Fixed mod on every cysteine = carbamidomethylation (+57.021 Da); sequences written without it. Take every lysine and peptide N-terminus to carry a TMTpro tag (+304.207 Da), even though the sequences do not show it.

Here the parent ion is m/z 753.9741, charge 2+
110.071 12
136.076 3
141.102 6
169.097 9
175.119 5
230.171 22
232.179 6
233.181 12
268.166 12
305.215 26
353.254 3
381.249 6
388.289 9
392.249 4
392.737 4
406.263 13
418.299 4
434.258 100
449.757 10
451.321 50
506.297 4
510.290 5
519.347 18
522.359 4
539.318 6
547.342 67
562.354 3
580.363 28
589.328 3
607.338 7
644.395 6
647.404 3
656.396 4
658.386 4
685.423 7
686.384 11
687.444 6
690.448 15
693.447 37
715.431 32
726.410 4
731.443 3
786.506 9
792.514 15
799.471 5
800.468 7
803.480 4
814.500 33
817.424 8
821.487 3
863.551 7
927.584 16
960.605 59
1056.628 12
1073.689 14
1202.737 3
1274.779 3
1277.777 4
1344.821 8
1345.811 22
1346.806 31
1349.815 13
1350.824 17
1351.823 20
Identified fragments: y1 +K at 451.321; y2 +E at 580.363; y3 +L at 693.447; y4 +V at 792.514; y5 +A at 863.551; y6 +P at 960.605; y7 +L at 1073.689; b1 +E at 434.258; b2 +L at 547.342; b3 +P at 644.395; b4 +A at 715.431; b5 +V at 814.500; b6 +L at 927.584; b7 +E at 1056.628; y2-H2O at 562.354; a1 at 406.263; a2 at 519.347; a5 at 786.506; int(PA-CO) at 141.102; int(PA) at 169.097; int(PAV) at 268.166; int(LPAV) at 381.249; int(PAVLE) at 510.290; cleaved tag at 305.215
Candidates:
1) ELPAVLEK: secure, 99%
Modifications: only the fixed ones | Precursor mass error: +1.5 ppm | Share of listed intensity explained: 64% | Bonds covered: 7 of 7 | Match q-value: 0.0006 | Protein match: Ribitol-5-phosphate xylosyltransferase 1 (RXYLT1, Q9Y2B1) | Taxon: Homo sapiens | Order not fixed by the main ion series: none

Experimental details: Material from Homo sapiens was analysed. Protease for the digest: trypsin. Dissociation method: HCD.